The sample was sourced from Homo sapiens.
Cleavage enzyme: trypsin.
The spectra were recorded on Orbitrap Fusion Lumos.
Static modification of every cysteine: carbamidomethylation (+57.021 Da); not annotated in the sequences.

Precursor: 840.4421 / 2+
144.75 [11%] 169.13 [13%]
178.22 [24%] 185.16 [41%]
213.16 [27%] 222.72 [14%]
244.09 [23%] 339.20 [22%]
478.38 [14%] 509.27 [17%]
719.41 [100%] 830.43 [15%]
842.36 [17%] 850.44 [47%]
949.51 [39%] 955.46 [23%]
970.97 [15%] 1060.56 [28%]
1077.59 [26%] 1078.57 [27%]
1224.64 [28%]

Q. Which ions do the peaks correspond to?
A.
m/z 509.27: y4
m/z 719.41: y6
m/z 850.44: y7
m/z 949.51: y8
m/z 1224.64: y10
m/z 213.16: b2
m/z 830.43: b7
m/z 1060.56: y9-NH3
m/z 185.16: a2
m/z 244.09: internal-DQ

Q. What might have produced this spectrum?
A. VLDQFQVMPLQFSK [confident]

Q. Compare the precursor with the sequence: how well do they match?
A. The error is -3.3 ppm relative to the theoretical m/z of 840.4449.

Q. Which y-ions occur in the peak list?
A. y4, y6, y7, y8 and y10.